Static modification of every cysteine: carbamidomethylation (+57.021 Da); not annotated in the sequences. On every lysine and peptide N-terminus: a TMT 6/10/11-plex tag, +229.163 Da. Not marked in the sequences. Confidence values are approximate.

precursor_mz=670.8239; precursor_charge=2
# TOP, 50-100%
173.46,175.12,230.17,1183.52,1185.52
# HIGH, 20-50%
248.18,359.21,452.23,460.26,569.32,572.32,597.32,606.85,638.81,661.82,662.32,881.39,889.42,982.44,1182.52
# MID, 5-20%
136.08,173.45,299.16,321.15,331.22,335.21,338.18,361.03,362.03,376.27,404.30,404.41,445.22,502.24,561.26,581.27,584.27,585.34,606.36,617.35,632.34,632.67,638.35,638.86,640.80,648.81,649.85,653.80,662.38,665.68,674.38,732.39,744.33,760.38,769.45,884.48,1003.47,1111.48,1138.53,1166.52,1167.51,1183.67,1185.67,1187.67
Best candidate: ETHYENYR
Confidence: almost certain, 99%
Modified residues: only the fixed ones; Precursor mass error: -2.0 ppm; Cleavages seen: 7 of 7; Protein: Septin-4 (SEPTIN4, O43236); Location: 401-408; Observed mass: 1339.633 Da
Ion assignments: y1 = 175.12; y2 = 338.18; y3 = 452.23; y4 = 581.27; y5 = 744.33; y6 = 881.39; y7 = 982.44; b1 = 359.21; b2 = 460.26; b3 = 597.32; b4 = 760.38; b5 = 889.42; b5^2 = 445.22; b6 = 1003.47; b6^2 = 502.24; y2-17 = 321.15; a1 = 331.22; a3 = 569.32; a4 = 732.39; parent-18^2 = 661.82; immonium Y = 136.08; intact tag = 230.17; parent-18^2 isotope = 662.32

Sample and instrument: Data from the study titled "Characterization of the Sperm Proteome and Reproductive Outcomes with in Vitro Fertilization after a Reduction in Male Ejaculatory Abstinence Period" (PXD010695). organism=Homo sapiens. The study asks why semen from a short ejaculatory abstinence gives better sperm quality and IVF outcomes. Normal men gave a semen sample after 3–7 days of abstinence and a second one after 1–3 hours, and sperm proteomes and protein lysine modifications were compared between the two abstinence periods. Conditions of this sample: material: sperm from semen; clinical group: normal. Proteolytic enzyme: trypsin. The instrument in this experiment was Orbitrap Fusion; ions were fragmented by HCD.